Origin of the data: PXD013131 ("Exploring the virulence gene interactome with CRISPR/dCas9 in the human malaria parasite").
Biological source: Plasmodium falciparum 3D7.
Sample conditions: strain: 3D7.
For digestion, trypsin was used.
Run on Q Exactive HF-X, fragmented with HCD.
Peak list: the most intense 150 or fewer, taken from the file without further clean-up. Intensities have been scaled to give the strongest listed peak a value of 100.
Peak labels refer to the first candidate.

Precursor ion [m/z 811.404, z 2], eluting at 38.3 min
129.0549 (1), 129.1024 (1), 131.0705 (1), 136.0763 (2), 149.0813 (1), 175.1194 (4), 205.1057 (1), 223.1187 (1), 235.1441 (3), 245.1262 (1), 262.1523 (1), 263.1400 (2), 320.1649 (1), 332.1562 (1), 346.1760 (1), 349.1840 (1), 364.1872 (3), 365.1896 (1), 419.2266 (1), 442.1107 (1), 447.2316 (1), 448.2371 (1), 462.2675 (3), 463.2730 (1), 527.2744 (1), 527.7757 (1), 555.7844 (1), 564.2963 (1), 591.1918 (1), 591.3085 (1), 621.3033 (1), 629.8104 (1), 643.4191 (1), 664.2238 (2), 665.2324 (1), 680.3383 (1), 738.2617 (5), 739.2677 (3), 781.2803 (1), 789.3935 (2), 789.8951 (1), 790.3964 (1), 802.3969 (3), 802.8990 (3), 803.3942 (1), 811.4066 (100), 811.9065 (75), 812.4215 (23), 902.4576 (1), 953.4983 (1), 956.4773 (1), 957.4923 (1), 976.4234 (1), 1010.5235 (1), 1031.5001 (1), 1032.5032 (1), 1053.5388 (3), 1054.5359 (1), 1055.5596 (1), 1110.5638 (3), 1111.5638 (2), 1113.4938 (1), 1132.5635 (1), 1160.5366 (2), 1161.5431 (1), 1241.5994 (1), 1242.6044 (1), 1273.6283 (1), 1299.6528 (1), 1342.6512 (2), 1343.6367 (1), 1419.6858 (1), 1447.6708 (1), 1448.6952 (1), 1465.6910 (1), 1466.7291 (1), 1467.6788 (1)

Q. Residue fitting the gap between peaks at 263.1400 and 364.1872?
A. The spacing comes out at 101.0472. That corresponds to threonine (T), residue mass 101.0477.

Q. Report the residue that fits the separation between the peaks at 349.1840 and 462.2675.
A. Here the gap is 113.0835, a match for leucine or isoleucine (L/I) with its residue mass of 113.0841.

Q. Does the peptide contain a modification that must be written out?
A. The answer is no.

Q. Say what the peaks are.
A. 175.12 y1+, 262.15 y2+, 349.18 y3+, 462.27 y4+, 591.31 y5+, 564.30 y10++, 629.81 y11++, 680.34 y12++, 263.14 b2+, 364.19 b3+, 902.46 b8+, 1031.50 b9+, 1160.54 b10+, 1273.63 b11+, 332.16 y3-NH3+, 956.48 y8-NH3+, 1053.54 y9-NH3+, 527.27 y9-NH3++, 1110.56 y10-NH3+, 555.78 y10-NH3++, 1241.60 y11-NH3+, 621.30 y11-NH3++, 245.13 b2-H2O+, 346.18 b3-H2O+, 1342.65 b12-H2O+, 1343.64 b12-NH3+, 235.14 a2+, 802.40 p-H2O++, 811.41 p++, 136.08 imm. Y, 365.19 b3+ iso1, 463.27 y4+ iso1, 527.78 y9-NH3++ iso1, 802.90 p-H2O++ iso1, 803.39 p-H2O++ iso2, 811.91 p++ iso1, 1032.50 b9+ iso1, 1054.54 y9-NH3+ iso1, 1111.56 y10-NH3+ iso1, 1161.54 b10+ iso1, 1242.60 y11-NH3+ iso1

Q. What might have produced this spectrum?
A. VYTMGPPREELSSR
Match confidence: 99%

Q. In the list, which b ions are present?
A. b2, b3, b8, b9, b10 and b11.

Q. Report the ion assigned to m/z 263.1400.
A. m/z 263.1400: b2+, the first 2 residues (VY), charge 1+.